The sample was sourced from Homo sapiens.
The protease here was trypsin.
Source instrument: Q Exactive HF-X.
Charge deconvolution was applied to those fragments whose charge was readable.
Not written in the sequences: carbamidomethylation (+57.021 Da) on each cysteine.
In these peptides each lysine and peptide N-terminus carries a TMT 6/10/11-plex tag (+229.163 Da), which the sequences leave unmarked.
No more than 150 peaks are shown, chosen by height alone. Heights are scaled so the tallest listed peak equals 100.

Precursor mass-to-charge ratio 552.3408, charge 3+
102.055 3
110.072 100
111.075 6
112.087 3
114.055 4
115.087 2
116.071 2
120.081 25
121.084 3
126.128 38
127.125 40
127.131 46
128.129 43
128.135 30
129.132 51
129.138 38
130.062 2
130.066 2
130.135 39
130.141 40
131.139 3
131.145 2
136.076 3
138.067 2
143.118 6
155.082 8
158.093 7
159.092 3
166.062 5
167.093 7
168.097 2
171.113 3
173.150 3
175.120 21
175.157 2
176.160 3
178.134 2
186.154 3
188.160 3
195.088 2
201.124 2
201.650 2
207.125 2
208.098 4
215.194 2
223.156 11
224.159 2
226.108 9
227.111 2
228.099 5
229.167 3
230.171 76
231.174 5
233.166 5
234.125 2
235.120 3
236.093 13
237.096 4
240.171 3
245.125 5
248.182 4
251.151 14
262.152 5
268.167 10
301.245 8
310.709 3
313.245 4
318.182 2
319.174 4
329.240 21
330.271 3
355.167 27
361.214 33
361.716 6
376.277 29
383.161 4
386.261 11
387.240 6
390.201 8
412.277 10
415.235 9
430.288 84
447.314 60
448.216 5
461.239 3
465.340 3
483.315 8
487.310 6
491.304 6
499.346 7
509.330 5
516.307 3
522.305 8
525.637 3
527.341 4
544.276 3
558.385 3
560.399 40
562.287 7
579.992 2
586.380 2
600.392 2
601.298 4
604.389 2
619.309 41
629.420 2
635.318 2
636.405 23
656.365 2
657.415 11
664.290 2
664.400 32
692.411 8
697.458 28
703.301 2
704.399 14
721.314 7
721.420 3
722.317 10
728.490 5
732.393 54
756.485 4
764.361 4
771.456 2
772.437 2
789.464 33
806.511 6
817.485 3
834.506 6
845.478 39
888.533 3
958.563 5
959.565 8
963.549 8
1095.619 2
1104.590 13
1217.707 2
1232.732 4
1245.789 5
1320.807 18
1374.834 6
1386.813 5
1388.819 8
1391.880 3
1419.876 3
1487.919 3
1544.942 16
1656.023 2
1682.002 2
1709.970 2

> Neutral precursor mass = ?
From (m/z − 1.00728) × 3 we get 1654.001 Da.

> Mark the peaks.
immonium H at 110.072, immonium H+i at 111.075, tag reporter at 126.128, tag reporter at 127.125, tag reporter at 127.131, tag reporter at 128.129, tag reporter at 128.135, tag reporter at 129.132, tag reporter at 129.138, tag reporter at 130.135, tag reporter at 130.141, tag reporter at 131.139, tag reporter at 131.145, internal GI-CO at 143.118, internal GI at 171.113, internal IH-CO at 223.156, internal IH-CO+i at 224.159, tag ion at 230.171, tag ion+i at 231.174, internal IH at 251.151, y1 at 376.277, b1 at 390.201, y2-NH3 at 430.288, y2 at 447.314, b2 at 461.239, b3-H2O at 544.276, y3 at 560.399, b3 at 562.287, b4-H2O at 601.298, b4 at 619.309, y4 at 697.458, a5 at 704.399, b5 at 732.393, a6 at 817.485, b6 at 845.478, b7 at 958.563, b8 at 1095.619

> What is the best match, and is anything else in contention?
- CATGILIHLAK [99%]

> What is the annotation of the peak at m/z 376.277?
You are looking at y1 at m/z 376.277, which corresponds to the last residue (K), charge 1+.

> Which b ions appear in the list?
b1, b2, b3, b4, b5, b6, b7 and b8.

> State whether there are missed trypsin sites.
Count: 0.